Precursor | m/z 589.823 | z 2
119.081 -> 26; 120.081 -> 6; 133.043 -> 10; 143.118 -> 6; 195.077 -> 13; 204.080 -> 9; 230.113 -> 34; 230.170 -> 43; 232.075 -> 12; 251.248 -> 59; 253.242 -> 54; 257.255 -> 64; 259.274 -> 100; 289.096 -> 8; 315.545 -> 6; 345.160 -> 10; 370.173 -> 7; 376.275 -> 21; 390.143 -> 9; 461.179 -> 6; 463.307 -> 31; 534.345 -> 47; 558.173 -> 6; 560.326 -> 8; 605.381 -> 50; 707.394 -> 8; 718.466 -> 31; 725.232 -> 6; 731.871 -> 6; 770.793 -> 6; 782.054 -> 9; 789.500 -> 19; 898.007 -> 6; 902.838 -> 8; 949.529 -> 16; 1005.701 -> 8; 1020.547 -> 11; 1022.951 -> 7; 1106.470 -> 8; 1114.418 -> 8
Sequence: TQC[Carbamidomethyl]ALAASK[TMT6plex] (very strong, 99%)
Mods: carbamidomethylation on C3 and a TMT 6/10/11-plex tag on K9 | Formula: C46[13C]4H88N13[15N]O16S | Calculated mass: 1177.6328 Da | Explained intensity: 41% | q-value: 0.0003 | Taxon: Mytilus galloprovincialis | Order taken from the database: T1-Q2
Ions assigned:
119.081 -> 26 "?"; 120.081 -> 6 "?"; 133.043 -> 10 "immonium C(cam)"; 143.118 -> 6 "?"; 195.077 -> 13 "?"; 204.080 -> 9 "?"; 230.113 -> 34 "b2"; 230.170 -> 43 "whole tag"; 232.075 -> 12 "?"; 251.248 -> 59 "?"; 253.242 -> 54 "?"; 257.255 -> 64 "?"; 259.274 -> 100 "?"; 289.096 -> 8 "?"; 315.545 -> 6 "?"; 345.160 -> 10 "internal C[Carbamidomethyl]AL"; 370.173 -> 7 "?"; 376.275 -> 21 "y1"; 390.143 -> 9 "b3"; 461.179 -> 6 "b4"; 463.307 -> 31 "y2"; 534.345 -> 47 "y3"; 558.173 -> 6 "?"; 560.326 -> 8 "?"; 605.381 -> 50 "y4"; 707.394 -> 8 "?"; 718.466 -> 31 "y5"; 725.232 -> 6 "?"; 731.871 -> 6 "?"; 770.793 -> 6 "?"; 782.054 -> 9 "?"; 789.500 -> 19 "y6"; 898.007 -> 6 "?"; 902.838 -> 8 "?"; 949.529 -> 16 "y7"; 1005.701 -> 8 "?"; 1020.547 -> 11 "?"; 1022.951 -> 7 "?"; 1106.470 -> 8 "?"; 1114.418 -> 8 "?"

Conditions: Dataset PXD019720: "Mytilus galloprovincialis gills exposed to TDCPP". Sample source (organism): Mytilus galloprovincialis. Recorded for this sample: run type: fraction series; material: gills; mixed conditions: control, solvent control (acetone) and TDCPP 10 µg/L at 7 and 28 days; extract: high pH reversed-phase peptide fraction; fraction: fraction 3. For digestion, trypsin was used. Acquisition instrument: LTQ Orbitrap Elite.